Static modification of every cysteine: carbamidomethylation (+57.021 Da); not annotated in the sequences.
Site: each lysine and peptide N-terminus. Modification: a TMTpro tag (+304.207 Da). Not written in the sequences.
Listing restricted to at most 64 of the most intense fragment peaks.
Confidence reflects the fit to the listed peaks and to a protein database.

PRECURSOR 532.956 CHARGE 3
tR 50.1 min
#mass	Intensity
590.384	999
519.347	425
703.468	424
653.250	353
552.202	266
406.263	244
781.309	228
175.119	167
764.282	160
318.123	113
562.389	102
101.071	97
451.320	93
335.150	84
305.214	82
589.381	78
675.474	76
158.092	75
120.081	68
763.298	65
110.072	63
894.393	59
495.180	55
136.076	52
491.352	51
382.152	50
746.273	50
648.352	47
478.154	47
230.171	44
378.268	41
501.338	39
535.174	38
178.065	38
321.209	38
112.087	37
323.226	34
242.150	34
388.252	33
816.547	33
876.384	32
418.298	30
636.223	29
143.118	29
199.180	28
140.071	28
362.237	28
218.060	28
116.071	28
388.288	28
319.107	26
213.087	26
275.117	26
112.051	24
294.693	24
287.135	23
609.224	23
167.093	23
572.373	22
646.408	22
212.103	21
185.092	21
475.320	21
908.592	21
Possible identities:
1. TLALLQTGCCR: 99%
PTMs: only the fixed ones
Molecular formula: C60[13C]7H118N18[15N]2O20S2
Calculated mass: 1595.8448 Da
Share of listed intensity explained: 81%
Backbone bonds with an ion: 10 of 10
Source protein: 5-cytosine rRNA methyltransferase NSUN4 (NSUN4, Q96CB9)
Position in protein: 188-198
Observed mass: 1595.846 Da
Assigned peaks: 101.07 imm Q; 112.09 imm R-NH3; 158.09 y1-NH3+; 175.12 y1+; 218.06 int(GC); 242.15 int(LQ); 287.14 int(QTG); 305.21 intact tag; 318.12 y2-NH3+; 319.11 int(TGC); 335.15 y2+; 378.27 a1+; 382.15 y6-H2O++; 406.26 b1+; 478.15 y3-NH3+; 491.35 a2+; 495.18 y3+; 501.34 b2-H2O+; 519.35 b2+; 535.17 y4-NH3+; 552.20 y4+; 562.39 a3+; 572.37 b3-H2O+; 590.38 b3+; 636.22 y5-NH3+; 653.25 y5+; 675.47 a4+; 703.47 b4+; 763.30 y6-H2O+; 764.28 y6-NH3+; 781.31 y6+; 816.55 b5+; 876.38 y7-H2O+; 894.39 y7+

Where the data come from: The specimen is from Homo sapiens. Conditions of this sample: strain: HEK293; material: cells; fraction: 18. The proteins were cleaved with trypsin. How were the spectra acquired? On Q Exactive, using HCD.